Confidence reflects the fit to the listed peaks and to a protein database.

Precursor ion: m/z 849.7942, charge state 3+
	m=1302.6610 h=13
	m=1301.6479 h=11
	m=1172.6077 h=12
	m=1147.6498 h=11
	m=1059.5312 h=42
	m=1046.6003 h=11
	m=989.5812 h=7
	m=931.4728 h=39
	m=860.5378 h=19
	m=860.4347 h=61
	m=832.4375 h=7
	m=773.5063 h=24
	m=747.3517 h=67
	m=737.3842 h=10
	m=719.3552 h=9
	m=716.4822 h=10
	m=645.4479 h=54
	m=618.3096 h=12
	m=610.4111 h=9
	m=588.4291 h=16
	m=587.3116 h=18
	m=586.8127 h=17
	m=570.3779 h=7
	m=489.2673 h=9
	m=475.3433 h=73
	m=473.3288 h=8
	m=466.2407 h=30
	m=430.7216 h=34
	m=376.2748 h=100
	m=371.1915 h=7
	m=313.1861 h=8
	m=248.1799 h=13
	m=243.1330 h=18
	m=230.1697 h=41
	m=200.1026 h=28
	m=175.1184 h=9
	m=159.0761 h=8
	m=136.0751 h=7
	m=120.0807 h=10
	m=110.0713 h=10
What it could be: {"[+229.1629]-MQEEIAQLEVTGESGAGLVK[+229.1629]": "99%"}
Modifications: a TMT 6/10/11-plex tag on the N-terminus and a TMT 6/10/11-plex tag on K20; Molecular formula: C104[13C]8H189N25[15N]2O37S; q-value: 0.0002; Observed mass: 2546.361 Da; Residues whose order the peaks leave open: M1-Q2
Peak annotations:
  159.0761 int(TG)
  200.1026 int(AQ)
  230.1697 tag ion
  243.1330 int(EI)
  313.1861 int(IAQ)
  371.1915 int(QLE)
  376.2748 y1
  475.3433 y2
  489.2673 b2
  588.4291 y3
  618.3096 b3
  645.4479 y4
  716.4822 y5
  719.3552 a4
  747.3517 b4
  773.5063 y6
  832.4375 a5
  860.4347 b5
  860.5378 y7
  931.4728 b6
  989.5812 y8
  1046.6003 y9
  1059.5312 b7
  1147.6498 y10
  1172.6077 b8
  1301.6479 b9
  1302.6610 b9 iso1

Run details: The protease here was trypsin.